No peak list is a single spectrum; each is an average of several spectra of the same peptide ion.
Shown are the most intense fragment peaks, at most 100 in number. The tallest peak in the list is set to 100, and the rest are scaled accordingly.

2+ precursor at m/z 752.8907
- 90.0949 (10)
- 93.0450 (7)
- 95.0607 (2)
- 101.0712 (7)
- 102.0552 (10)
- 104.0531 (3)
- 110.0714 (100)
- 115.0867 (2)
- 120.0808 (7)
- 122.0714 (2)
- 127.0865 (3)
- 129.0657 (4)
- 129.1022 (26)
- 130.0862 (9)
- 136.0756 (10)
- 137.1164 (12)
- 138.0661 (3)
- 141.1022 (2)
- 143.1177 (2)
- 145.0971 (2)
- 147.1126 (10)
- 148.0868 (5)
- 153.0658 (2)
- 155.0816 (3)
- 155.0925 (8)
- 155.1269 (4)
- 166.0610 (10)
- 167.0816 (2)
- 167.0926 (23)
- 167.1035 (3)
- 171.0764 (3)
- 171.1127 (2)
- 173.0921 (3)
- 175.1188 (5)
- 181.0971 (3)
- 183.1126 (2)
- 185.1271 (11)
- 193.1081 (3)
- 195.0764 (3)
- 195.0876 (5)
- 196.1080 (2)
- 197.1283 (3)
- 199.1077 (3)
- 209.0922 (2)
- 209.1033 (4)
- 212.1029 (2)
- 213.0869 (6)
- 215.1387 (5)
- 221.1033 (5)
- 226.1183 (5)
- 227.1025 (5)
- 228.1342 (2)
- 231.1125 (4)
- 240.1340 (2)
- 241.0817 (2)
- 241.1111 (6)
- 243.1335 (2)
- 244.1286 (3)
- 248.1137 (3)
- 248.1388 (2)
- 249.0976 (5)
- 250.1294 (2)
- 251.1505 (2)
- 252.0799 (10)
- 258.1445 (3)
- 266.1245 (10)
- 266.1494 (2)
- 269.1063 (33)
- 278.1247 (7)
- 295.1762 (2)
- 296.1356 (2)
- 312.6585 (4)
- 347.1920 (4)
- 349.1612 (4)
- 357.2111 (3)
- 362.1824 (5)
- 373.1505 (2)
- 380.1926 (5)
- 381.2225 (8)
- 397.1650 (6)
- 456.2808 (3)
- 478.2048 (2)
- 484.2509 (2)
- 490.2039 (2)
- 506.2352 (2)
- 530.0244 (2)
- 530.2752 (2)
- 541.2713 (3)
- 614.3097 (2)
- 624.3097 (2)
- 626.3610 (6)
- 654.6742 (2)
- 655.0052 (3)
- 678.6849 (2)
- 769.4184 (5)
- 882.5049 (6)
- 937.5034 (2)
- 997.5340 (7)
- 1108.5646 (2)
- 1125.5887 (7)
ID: EIHQDLNGQLTAR[+10.0083]
Confidence in the match: very high
Modified residues: a heavy SILAC label on R13
Theoretical neutral mass: 1503.7669 Da
Protein match: Phospho-2-dehydro-3-deoxyheptonate aldolase, Tyr-sensitive (aroF, P00888)
Organism: Escherichia coli
Fragment annotation:
imm. Q: 101.0712
a1: 102.0552
imm. H: 110.0714
y1: 185.1271
a2: 215.1387
b2: 243.1335
y3: 357.2111
b3-18: 362.1824
b3: 380.1926
y7: 769.4184
y8: 882.5049
y9: 997.5340
y10-17: 1108.5646
y10: 1125.5887

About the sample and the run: The sample originates from Escherichia coli. For these spectra the fragmentation method was HCD.